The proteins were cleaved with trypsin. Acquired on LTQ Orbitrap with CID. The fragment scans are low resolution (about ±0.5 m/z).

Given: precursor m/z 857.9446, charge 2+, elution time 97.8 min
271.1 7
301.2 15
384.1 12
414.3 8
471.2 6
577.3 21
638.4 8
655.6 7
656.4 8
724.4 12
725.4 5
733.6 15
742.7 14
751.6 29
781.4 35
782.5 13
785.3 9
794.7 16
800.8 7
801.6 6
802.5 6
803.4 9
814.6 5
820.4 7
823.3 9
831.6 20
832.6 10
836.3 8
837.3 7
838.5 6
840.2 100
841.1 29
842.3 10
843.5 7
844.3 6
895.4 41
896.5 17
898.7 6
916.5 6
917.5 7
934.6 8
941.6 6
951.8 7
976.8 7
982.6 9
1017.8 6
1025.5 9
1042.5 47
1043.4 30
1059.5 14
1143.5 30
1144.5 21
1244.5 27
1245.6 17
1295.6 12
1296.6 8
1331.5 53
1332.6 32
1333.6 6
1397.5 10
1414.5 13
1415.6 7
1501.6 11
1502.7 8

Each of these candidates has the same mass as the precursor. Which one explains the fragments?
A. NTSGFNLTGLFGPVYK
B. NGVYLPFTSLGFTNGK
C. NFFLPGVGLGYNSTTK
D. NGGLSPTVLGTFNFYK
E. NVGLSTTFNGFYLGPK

Option E, NVGLSTTFNGFYLGPK.

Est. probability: 0.99
Interpreted peaks: 271.1 (b3+), 301.2 (y3+), 384.1 (b4+), 414.3 (y4+), 471.2 (b5+), 577.3 (y5+), 656.4 (b7-NH3+), 724.4 (y6+), 725.4 (y6+ isotope), 751.6 (y14++), 781.4 (y7+), 782.5 (y7+ isotope), 800.8 (y15++), 803.4 (b8-NH3+), 820.4 (b8+), 895.4 (y8+), 896.5 (y8+ isotope), 916.5 (b9-H2O+), 917.5 (b9-NH3+), 934.6 (b9+), 1025.5 (y9-NH3+), 1042.5 (y9+), 1043.4 (y9+ isotope), 1143.5 (y10+), 1144.5 (y10+ isotope), 1244.5 (y11+), 1245.6 (y11+ isotope), 1331.5 (y12+), 1332.6 (y12+ isotope), 1397.5 (b13-NH3+), 1414.5 (b13+), 1415.6 (b13+ isotope), 1501.6 (y14+), 1502.7 (y14+ isotope)